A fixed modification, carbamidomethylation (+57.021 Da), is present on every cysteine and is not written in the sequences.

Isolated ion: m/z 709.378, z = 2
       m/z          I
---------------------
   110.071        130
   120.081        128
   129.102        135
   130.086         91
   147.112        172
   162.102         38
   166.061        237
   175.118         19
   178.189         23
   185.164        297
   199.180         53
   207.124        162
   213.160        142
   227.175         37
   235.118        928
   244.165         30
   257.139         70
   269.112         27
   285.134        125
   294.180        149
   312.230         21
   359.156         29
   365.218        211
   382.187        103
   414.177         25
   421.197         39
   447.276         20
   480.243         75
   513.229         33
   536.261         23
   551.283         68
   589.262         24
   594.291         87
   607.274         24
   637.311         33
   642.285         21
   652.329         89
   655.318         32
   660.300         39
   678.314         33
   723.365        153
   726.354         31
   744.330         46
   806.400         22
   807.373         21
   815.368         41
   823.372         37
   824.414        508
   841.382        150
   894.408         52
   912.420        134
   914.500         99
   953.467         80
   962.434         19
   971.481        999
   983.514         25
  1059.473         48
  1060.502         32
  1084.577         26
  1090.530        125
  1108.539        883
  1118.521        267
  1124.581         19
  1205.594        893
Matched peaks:
147.112 → y1
294.180 → y2
365.218 → y3
480.243 → y4
551.283 → y5
652.329 → y6
723.365 → y7
824.414 → y8
971.481 → y9
1108.539 → y10
1205.594 → y11
213.160 → b2
1124.581 → b11
129.102 → y1-18
130.086 → y1-17
806.400 → y8-18
953.467 → y9-18
1090.530 → y10-18
594.291 → y11-18^2
185.164 → a2
207.124 → internal-PH-28
235.118 → internal-PH
257.139 → internal-HF-28
285.134 → internal-HF
359.156 → internal-ATAD
382.187 → internal-PHF
655.318 → internal-PHFTAT
110.071 → Imm-H
120.081 → Imm-F
Proposed peptide: VIPHFTATADAFK (0.99)
Molecular formula: C67H100N16O18 | Calculated mass: 1416.7402 Da | Explained intensity: 79% | Cleavages seen: 11 of 12 | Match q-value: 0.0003 | Neutral mass: 1416.741 Da | Order not fixed by the main ion series: V1-I2

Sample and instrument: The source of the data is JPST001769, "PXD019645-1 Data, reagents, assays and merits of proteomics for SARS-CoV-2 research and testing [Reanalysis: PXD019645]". Digestion protease: trypsin. MS used: Orbitrap Fusion Lumos.